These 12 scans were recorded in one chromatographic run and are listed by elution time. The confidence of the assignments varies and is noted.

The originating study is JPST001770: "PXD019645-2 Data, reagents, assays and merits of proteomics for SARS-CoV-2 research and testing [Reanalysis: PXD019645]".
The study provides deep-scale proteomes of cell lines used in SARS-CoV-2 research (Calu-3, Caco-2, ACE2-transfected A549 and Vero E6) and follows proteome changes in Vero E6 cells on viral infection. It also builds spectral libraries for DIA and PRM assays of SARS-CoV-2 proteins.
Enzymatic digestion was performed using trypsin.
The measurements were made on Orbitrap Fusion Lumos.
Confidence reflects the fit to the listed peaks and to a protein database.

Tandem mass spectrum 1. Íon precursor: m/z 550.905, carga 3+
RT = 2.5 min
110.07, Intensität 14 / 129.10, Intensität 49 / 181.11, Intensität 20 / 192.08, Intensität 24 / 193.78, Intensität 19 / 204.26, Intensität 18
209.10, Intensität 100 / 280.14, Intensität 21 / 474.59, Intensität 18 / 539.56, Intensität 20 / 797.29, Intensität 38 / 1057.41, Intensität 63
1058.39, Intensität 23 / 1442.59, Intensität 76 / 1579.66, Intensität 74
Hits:
#1 AHAGEKPYGC[+57.0215]SEC[+57.0215]GK	probable, 90%
Cleavages seen: 5 of 14
Peak assignments:
immonium H	110.07
y1-H2O+	129.10
a2+	181.11
b2+	209.10
b3+	280.14
y7+	797.29
y9+	1057.41
y13+	1442.59
y14+	1579.66

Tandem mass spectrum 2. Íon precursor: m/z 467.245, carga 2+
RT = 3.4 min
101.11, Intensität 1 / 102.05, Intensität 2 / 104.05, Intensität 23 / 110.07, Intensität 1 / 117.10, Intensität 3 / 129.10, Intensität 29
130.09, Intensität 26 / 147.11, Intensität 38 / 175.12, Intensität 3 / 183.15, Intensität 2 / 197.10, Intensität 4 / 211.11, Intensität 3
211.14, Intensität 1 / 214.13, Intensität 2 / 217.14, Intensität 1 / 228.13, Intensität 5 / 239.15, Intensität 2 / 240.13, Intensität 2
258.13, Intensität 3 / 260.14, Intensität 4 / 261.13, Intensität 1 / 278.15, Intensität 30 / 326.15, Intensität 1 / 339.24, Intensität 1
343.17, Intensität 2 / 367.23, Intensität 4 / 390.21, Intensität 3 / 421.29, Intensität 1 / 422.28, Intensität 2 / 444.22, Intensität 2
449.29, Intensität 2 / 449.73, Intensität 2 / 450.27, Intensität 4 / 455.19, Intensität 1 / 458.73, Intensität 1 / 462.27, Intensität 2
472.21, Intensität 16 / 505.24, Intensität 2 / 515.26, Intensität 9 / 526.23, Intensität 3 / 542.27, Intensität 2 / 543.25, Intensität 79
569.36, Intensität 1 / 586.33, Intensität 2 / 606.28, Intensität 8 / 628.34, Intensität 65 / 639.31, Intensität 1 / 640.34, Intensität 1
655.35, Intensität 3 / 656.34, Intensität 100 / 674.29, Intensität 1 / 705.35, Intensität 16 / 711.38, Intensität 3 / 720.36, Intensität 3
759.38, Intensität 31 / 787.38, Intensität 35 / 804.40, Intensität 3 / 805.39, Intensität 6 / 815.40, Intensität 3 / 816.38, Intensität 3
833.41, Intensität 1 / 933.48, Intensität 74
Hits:
#1 GREEAIMK	confident, 99%
Cleavages seen: 6 of 7
Peak assignments:
immonium K	101.11
immonium E	102.05
immonium M	104.05
y1-H2O+	129.10
y1-NH3+	130.09
y1+	147.11
b2-NH3+	197.10
b2+	214.13
y2-H2O+	260.14
y2-NH3+	261.13
y2+	278.15
b3-NH3+	326.15
b3+	343.17
a4+	444.22
b4-NH3+	455.19
p-NH3++	458.73
y4+	462.27
b4+	472.21
a5+	515.26
b5-NH3+	526.23
b5+	543.25
a6+	628.34
b6-NH3+	639.31
b6+	656.34
y6+	720.36
a7+	759.38
b7+	787.38
p+	933.48

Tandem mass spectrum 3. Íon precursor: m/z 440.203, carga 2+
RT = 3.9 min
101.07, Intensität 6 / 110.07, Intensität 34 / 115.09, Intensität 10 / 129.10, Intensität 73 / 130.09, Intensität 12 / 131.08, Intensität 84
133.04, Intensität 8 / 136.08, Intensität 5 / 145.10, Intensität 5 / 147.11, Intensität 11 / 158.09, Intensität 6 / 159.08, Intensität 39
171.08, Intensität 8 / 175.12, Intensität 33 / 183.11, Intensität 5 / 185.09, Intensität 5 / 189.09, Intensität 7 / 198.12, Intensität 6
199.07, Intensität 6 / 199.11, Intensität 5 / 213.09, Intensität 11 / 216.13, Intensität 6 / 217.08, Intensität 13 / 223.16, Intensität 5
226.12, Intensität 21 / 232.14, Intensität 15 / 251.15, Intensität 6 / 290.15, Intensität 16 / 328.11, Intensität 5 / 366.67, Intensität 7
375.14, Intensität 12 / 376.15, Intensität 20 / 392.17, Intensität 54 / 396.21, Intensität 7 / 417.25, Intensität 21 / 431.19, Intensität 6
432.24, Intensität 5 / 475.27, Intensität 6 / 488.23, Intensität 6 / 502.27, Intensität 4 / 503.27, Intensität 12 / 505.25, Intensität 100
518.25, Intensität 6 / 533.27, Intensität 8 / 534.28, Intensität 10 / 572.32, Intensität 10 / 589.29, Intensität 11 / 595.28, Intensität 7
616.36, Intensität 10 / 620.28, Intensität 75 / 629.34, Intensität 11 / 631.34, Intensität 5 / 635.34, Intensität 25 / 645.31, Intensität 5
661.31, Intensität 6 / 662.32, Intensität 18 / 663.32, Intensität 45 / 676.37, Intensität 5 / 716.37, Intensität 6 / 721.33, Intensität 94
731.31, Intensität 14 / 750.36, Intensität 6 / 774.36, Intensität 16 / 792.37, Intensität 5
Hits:
#1 SATDLC[+57.0215]GR	confident, 99%
Cleavages seen: 7 of 7
Peak assignments:
a2+	131.08
immonium C(cam)	133.04
y1-NH3+	158.09
b2+	159.08
y1+	175.12
internal-TD-CO	189.09
internal-TD-H2O	199.07
internal-TD	217.08
y2+	232.14
y3+	392.17
p-H2O++	431.19
b5+	488.23
y4+	505.25
y5+	620.28
y6+	721.33
y7-H2O+	774.36
y7+	792.37

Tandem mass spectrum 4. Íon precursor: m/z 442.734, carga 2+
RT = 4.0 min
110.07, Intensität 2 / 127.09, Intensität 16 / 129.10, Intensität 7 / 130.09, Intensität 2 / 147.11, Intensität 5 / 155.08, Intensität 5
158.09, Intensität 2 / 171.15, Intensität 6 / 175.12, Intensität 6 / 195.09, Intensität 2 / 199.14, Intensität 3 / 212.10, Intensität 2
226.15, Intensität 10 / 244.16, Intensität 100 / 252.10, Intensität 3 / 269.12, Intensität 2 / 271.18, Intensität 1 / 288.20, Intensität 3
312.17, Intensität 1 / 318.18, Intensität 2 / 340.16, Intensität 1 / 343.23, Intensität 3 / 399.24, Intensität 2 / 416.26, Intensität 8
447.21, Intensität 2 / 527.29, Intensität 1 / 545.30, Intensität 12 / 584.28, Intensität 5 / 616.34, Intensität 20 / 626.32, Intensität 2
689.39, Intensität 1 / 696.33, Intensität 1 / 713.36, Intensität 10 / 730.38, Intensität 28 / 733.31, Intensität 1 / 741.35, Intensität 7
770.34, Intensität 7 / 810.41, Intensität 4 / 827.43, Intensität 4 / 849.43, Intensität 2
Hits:
#1 GPNAEQLR	confident, 99%
Cleavages seen: 7 of 7
Peak assignments:
a2+	127.09
b2+	155.08
y1-NH3+	158.09
y1+	175.12
internal-PN	212.10
b3-NH3+	252.10
b3+	269.12
y2-NH3+	271.18
y2+	288.20
a4+	312.17
b4+	340.16
y3-NH3+	399.24
y3+	416.26
y4-H2O+	527.29
y4+	545.30
y5+	616.34
y6-NH3+	713.36
y6+	730.38
y7-NH3+	810.41
y7+	827.43

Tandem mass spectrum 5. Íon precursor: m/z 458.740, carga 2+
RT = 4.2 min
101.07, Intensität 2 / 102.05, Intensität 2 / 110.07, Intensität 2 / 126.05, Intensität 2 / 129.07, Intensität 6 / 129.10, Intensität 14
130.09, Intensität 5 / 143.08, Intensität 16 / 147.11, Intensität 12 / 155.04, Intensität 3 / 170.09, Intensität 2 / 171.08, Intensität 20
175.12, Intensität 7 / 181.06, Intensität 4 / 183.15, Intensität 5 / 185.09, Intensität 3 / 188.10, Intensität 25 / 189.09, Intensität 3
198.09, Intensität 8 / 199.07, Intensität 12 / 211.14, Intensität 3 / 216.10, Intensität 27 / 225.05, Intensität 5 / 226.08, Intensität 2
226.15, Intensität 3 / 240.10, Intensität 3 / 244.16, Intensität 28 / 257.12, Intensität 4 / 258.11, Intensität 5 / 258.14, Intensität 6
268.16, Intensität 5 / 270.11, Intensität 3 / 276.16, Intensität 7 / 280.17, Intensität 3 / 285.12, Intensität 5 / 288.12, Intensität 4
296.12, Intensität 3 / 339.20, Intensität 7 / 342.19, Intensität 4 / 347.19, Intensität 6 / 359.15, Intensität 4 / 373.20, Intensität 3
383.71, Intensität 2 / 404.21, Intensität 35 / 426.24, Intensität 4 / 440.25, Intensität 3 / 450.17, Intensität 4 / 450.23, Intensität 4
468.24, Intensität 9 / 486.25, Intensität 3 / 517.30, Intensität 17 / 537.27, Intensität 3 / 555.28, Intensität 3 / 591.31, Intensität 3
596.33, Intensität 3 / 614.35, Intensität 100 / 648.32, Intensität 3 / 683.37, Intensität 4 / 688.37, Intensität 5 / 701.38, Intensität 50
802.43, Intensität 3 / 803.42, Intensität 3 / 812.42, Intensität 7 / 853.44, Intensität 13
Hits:
#1 NTSPLGAEK	confident, 99%
Cleavages seen: 8 of 8
Peak assignments:
internal-GA-CO	101.07
immonium E	102.05
internal-GA	129.07
y1-H2O+	129.10
y1-NH3+	130.09
y1+	147.11
internal-TS-H2O	171.08
internal-PL-CO	183.15
internal-SP	185.09
a2+	188.10
internal-TS	189.09
b2-H2O+	198.09
b2-NH3+	199.07
internal-PL	211.14
b2+	216.10
internal-GAE-H2O	240.10
internal-GAE	258.11
y2-H2O+	258.14
internal-PLG	268.16
y2+	276.16
b3-H2O+	285.12
internal-PLGA	339.20
y7-H2O++	342.19
y3+	347.19
y4+	404.21
internal-PLGAE	468.24
y5+	517.30
y6-H2O+	596.33
y6+	614.35
y7-H2O+	683.37
y7+	701.38
y8+	802.43

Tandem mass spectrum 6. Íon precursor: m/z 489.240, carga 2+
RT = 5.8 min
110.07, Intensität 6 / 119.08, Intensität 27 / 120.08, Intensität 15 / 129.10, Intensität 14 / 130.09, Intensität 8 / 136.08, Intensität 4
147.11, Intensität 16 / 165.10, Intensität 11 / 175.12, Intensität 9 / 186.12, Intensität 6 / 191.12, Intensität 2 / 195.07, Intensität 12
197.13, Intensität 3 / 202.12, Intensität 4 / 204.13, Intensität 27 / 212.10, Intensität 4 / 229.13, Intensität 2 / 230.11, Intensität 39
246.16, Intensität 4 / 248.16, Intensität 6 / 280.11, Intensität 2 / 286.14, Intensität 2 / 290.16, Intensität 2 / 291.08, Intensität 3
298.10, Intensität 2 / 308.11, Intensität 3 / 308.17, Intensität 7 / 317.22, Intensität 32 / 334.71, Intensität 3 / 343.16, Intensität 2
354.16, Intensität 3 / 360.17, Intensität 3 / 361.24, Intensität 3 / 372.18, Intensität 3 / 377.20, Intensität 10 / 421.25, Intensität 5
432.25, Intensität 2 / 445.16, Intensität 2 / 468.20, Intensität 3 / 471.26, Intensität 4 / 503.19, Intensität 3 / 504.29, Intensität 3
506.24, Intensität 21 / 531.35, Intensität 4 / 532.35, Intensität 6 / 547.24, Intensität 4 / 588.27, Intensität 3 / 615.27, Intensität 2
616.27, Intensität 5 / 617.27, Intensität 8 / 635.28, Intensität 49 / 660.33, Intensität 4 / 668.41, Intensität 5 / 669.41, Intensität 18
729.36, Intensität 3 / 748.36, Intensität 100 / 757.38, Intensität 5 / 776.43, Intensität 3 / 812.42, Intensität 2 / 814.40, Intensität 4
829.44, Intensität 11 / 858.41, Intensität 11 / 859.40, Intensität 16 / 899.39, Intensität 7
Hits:
#1 TQIEEMAR	confident, 99%
Cleavages seen: 6 of 7
Peak assignments:
y1+	175.12
a2+	202.12
b2-H2O+	212.10
y2-NH3+	229.13
b2+	230.11
y2+	246.16
y3-NH3+	360.17
internal-IEE	372.18
y3+	377.20
y4+	506.24
y5-H2O+	617.27
y5+	635.28
y6+	748.36
y7-H2O+	858.41
y7-NH3+	859.40

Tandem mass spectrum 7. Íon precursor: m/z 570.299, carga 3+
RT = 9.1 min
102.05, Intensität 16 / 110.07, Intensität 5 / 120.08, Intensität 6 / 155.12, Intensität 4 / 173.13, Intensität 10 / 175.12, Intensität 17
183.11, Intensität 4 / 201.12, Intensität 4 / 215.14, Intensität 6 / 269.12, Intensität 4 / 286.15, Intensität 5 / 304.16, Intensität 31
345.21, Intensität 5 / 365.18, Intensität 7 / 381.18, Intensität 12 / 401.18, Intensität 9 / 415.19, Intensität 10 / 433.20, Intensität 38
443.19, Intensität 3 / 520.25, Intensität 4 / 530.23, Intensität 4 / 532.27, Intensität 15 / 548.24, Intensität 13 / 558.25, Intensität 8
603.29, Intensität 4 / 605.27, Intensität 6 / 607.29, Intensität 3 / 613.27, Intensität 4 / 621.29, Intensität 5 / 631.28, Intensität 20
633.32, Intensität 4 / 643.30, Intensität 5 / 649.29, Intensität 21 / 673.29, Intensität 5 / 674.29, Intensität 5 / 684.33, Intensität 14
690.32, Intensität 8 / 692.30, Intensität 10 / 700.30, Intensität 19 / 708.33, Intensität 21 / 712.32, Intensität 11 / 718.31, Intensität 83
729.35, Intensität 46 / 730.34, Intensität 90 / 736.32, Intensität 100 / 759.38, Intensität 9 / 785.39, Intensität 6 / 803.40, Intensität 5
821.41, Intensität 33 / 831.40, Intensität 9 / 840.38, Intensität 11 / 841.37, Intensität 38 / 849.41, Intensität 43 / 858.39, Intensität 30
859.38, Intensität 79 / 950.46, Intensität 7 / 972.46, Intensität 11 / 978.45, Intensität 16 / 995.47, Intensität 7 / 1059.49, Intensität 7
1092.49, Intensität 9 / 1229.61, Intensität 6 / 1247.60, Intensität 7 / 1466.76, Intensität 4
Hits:
#1 ELHVQNVHMYLPTK	possible, 45%
Peak assignments:
a1+	102.05
immonium H	110.07
a2+	215.14
b5++	304.16
y3+	345.21
b7-NH3+	803.40
y12+	1466.76

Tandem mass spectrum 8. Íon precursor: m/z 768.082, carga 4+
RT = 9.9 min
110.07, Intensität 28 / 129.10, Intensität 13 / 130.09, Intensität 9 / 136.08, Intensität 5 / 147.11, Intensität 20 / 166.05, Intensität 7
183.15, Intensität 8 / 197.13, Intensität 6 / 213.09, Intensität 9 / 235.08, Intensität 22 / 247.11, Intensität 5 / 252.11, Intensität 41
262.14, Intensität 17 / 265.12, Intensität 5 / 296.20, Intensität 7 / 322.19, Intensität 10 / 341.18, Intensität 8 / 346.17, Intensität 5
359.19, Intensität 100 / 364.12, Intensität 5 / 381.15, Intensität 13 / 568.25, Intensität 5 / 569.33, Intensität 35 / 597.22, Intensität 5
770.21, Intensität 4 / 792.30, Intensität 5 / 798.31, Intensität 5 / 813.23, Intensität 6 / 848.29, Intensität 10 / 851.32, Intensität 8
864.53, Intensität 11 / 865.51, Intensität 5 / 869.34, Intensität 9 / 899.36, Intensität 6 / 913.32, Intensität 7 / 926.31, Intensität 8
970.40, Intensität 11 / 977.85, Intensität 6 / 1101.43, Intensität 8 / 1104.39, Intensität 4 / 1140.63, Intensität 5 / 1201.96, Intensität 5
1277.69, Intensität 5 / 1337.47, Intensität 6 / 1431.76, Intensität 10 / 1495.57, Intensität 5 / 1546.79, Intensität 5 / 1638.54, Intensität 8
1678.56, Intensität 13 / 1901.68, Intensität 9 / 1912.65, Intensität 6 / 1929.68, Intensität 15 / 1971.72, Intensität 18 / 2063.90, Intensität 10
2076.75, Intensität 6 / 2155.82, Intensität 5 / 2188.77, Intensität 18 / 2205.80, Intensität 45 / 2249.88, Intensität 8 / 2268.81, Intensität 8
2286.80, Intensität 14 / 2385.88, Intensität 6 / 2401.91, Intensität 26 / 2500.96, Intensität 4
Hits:
#1 NHETDGGSAHGDDDDDGPHFEPVVPLPDK	confident, 99%
Cleavages seen: 18 of 28
Peak assignments:
immonium H	110.07
y1-H2O+	129.10
y1-NH3+	130.09
y1+	147.11
internal-PV	197.13
internal-PD	213.09
b2-NH3+	235.08
b2+	252.11
y2+	262.14
internal-PVV	296.20
y3-H2O+	341.18
y3+	359.19
b3-NH3+	364.12
b3+	381.15
y5+	569.33
b5+	597.22
b8+	798.31
b17++	848.29
b9-H2O+	851.32
y8+	864.53
b9+	869.34
y10+	1140.63
y11+	1277.69
y13+	1431.76
y14+	1546.79
b16+	1638.54
b17-NH3+	1678.56
a19+	1901.68
b19-NH3+	1912.65
b19+	1929.68
y19+	2063.90
b20+	2076.75
b21-NH3+	2188.77
b21+	2205.80
b23+	2401.91
b24+	2500.96

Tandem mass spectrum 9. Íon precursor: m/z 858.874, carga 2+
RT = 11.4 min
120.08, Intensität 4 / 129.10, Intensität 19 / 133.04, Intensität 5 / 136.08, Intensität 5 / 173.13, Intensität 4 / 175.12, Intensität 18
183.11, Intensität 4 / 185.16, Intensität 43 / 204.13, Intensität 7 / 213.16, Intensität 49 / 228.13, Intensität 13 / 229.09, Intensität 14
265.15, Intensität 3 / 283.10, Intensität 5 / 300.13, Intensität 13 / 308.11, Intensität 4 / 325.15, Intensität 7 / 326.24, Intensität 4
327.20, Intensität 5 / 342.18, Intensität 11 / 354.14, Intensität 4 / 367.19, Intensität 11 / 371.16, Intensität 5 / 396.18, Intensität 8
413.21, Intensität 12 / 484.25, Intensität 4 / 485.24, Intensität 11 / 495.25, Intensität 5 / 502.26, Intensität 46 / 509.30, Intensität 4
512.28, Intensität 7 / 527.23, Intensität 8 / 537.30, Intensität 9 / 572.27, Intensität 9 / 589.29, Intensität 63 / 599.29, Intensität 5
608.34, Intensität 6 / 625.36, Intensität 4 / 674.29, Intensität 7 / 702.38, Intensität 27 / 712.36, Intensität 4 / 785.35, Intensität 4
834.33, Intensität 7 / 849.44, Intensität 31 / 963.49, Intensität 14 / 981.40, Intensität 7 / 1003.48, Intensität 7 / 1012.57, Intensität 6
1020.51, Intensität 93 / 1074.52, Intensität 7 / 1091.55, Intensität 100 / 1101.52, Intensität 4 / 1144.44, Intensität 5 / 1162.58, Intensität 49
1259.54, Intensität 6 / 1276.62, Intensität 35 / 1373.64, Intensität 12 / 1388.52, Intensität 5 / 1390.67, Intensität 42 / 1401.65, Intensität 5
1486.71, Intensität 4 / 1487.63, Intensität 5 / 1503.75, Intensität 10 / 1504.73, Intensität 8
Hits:
#1 KTVEDYFC[+57.0215]FC[+57.0215]YGK	probable, 90%
Cleavages seen: 8 of 12
Peak assignments:
immonium F	120.08
y1-H2O+	129.10
immonium C(cam)	133.04
immonium Y	136.08
y2+	204.13
y3+	367.19
y4+	527.23
y5+	674.29
y6+	834.33
y7+	981.40
y8+	1144.44
y10+	1388.52

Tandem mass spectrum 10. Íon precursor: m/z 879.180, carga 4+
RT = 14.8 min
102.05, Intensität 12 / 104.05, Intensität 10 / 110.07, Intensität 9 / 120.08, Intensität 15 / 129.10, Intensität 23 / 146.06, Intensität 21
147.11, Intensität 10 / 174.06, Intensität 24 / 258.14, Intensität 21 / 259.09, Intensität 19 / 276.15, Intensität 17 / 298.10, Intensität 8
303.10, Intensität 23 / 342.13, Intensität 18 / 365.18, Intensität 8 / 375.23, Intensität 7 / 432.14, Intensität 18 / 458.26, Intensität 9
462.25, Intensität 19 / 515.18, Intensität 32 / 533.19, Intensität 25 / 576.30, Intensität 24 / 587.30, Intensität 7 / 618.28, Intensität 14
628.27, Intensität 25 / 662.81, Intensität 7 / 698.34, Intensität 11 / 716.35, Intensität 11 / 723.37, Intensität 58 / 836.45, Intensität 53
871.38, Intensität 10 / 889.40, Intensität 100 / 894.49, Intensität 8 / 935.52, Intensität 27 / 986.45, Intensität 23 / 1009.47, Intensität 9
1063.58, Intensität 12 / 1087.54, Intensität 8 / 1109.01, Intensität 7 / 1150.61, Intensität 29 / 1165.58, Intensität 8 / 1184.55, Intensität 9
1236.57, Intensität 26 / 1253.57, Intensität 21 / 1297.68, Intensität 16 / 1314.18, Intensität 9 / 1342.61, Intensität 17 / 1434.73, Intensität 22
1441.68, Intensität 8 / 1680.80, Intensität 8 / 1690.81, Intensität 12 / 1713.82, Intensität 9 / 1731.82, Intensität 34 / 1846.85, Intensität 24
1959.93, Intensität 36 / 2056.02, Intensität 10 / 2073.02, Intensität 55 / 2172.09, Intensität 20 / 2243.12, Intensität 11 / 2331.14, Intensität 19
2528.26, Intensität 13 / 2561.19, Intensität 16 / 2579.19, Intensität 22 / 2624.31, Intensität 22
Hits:
#1 [+42.0106]-MEETIKDPPTSAVLLDHC[+57.0215]HFSQVIFNSVEK	confident, 99%
Cleavages seen: 25 of 29
Peak assignments:
immonium E	102.05
immonium M	104.05
immonium H	110.07
immonium F	120.08
y1-H2O+	129.10
a1+	146.06
y1+	147.11
b1+	174.06
y2-H2O+	258.14
internal-EE	259.09
y2+	276.15
internal-HC[+57.0215]	298.10
b2+	303.10
y3+	375.23
b3+	432.14
internal-TIKD	458.26
y4+	462.25
b4-H2O+	515.18
b4+	533.19
y5+	576.30
b5-H2O+	628.27
b12-H2O++	662.81
y6+	723.37
y7+	836.45
b7-H2O+	871.38
b7+	889.40
y8+	935.52
b8+	986.45
y9+	1063.58
b19++	1109.01
y10+	1150.61
y20++	1165.58
b10+	1184.55
b11-H2O+	1253.57
y11+	1297.68
b12+	1342.61
y12+	1434.73
b13+	1441.68
y14-H2O+	1713.82
y14+	1731.82
y15+	1846.85
y16+	1959.93
y17+	2073.02
y18+	2172.09
y19+	2243.12
y22+	2528.26
b22-H2O+	2561.19
b22+	2579.19

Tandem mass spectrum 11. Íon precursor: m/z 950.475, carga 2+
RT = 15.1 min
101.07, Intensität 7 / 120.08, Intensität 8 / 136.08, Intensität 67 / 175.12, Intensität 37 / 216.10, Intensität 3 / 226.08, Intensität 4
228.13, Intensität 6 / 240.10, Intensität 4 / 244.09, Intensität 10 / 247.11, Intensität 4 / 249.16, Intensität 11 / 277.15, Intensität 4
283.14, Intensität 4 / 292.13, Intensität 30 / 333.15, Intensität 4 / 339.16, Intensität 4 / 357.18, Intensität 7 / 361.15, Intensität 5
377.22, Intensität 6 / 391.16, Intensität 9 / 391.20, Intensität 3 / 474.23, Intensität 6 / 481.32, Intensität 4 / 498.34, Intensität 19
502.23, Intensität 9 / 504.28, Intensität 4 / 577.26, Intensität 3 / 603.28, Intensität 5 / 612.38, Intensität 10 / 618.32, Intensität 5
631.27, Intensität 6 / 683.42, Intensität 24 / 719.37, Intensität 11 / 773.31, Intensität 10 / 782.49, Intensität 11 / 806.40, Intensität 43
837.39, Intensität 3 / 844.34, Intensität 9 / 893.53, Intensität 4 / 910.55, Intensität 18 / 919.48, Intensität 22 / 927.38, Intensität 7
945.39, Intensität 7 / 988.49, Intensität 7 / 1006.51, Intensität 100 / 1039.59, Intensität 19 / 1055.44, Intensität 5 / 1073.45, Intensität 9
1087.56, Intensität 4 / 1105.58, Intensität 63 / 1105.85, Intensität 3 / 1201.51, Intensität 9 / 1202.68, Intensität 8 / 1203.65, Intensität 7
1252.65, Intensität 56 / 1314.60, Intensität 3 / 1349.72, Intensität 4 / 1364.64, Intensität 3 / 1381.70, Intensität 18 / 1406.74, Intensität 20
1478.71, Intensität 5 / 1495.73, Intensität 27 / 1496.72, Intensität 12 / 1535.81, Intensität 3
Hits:
#1 AGYINEFVSISTNLTDR	confident, 99%
Cleavages seen: 12 of 16
Peak assignments:
a2+	101.07
immonium F	120.08
immonium Y	136.08
y1+	175.12
internal-TN	216.10
internal-NE-H2O	226.08
internal-IN	228.13
internal-NE	244.09
internal-YI-CO	249.16
internal-YI	277.15
b3+	292.13
internal-INE-H2O	339.16
internal-INE	357.18
internal-NEF	391.16
y4+	504.28
y5+	618.32
b6-NH3+	631.27
y6+	719.37
y7+	806.40
y8+	919.48
y9+	1006.51
y10+	1105.58
y11+	1252.65
y12+	1381.70
y13-NH3+	1478.71
y13+	1495.73

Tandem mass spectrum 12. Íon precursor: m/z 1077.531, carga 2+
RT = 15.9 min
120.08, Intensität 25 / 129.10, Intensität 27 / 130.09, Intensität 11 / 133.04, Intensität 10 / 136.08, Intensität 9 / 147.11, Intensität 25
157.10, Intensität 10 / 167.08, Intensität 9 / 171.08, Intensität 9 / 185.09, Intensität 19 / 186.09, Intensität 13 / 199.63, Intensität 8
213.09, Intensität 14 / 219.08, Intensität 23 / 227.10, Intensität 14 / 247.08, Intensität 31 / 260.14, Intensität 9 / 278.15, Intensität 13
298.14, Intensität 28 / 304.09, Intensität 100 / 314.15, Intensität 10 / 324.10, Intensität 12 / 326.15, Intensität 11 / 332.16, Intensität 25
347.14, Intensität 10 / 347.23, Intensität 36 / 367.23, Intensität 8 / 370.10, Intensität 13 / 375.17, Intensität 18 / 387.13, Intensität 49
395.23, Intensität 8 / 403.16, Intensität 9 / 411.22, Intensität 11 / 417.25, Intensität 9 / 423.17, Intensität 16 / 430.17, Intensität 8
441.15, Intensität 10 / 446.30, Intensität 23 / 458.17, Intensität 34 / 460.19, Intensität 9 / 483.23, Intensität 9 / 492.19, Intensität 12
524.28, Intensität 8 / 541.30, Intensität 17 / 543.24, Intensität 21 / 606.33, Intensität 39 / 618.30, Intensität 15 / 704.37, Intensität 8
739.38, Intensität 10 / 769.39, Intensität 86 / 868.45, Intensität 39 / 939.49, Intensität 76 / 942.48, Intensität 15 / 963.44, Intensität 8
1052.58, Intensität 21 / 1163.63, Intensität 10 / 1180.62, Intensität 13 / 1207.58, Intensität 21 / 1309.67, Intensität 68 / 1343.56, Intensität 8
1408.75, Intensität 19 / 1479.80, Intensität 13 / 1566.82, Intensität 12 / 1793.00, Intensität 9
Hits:
#1 DMGVGQSAVEQLAVYC[+57.0215]VSLK	confident, 99%
Cleavages seen: 17 of 19
Peak assignments:
y1-H2O+	129.10
y1-NH3+	130.09
immonium C(cam)	133.04
immonium Y	136.08
y1+	147.11
internal-GV	157.10
internal-GQ	186.09
a2+	219.08
b2+	247.08
b3+	304.09
internal-YC[+57.0215]	324.10
internal-C[+57.0215]VS	347.14
y3+	347.23
a4+	375.17
b4+	403.16
y4+	446.30
b5+	460.19
y5+	606.33
y6+	769.39
y7+	868.45
y8+	939.49
y9+	1052.58
y10-NH3+	1163.63
y10+	1180.62
y11+	1309.67
y12+	1408.75
y13+	1479.80
y14+	1566.82